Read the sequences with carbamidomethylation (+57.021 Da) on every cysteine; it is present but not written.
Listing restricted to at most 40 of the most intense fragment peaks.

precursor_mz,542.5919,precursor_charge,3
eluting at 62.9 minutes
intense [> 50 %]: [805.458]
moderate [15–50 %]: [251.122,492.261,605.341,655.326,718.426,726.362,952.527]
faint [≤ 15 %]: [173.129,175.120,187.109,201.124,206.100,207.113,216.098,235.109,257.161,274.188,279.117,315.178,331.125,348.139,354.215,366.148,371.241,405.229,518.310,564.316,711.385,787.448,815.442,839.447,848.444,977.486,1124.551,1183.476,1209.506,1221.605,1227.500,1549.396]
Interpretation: TTDSPFEHFELFR
Estimated probability: 0.90
PTMs: none; Formula: C75H104N18O23; Precursor error: +1.0 ppm; Share of listed intensity explained: 9%; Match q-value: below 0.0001; Neutral mass: 1624.754 Da
Peak assignments: y1 (175.120) | y9 (1221.605) | y6 (848.444) | y5 (711.385) | y7 (977.486) | y8 (1124.551) | y4 (564.316)
Likely interfering peptide: MFSISFPVR, charge 2, m/z 542.29; its peaks: y2 (274.188) | b2 (279.117) | b3 (366.148) | y3 (371.241) | y4 (518.310) | y5 (605.341) | y6 (718.426) | y7 (805.458) | y8 (952.527)

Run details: Proteins were digested with trypsin. The instrument was Q Exactive.